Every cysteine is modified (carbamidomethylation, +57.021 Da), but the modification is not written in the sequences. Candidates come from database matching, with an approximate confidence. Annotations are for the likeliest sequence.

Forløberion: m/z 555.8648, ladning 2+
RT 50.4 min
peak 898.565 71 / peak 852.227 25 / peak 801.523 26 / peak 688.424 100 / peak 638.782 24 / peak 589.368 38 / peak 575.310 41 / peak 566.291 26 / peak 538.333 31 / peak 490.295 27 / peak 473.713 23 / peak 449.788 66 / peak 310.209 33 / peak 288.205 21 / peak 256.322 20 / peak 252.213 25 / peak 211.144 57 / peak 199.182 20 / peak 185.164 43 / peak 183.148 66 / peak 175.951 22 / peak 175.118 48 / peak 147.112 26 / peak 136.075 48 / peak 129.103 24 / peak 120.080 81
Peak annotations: [(175.118, "y1"), (288.205, "y2"), (490.295, "y4"), (589.368, "y5"), (688.424, "y6"), (801.523, "y7"), (898.565, "y8"), (449.788, "y8++"), (310.209, "b3"), (185.164, "a2"), (183.148, "internal LP-CO"), (211.144, "internal LP")]
Assignment: VLPLVVTTIR (99%)
Modified residues: none
Monoisotopic mass: 1109.7172 Da
Error: -2.0 ppm
Matched intensity: 58%
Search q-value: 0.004
Protein: 3'-5' exonuclease crn-4 (crn-4, Q10905)
Position in protein: 239-248
Protein's organism: Caenorhabditis elegans

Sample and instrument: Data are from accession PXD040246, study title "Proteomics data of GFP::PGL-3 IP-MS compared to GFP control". Sample source (organism): Caenorhabditis elegans. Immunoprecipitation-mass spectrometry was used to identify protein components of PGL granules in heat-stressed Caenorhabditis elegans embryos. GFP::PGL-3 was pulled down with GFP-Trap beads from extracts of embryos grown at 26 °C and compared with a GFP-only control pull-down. Recorded for this sample: material: embryos; treatment: heat stress (26 °C); extract: GFP-Trap immunoprecipitation. Proteins were subjected to digestion with trypsin. Acquisition: HCD on Orbitrap Exploris 480.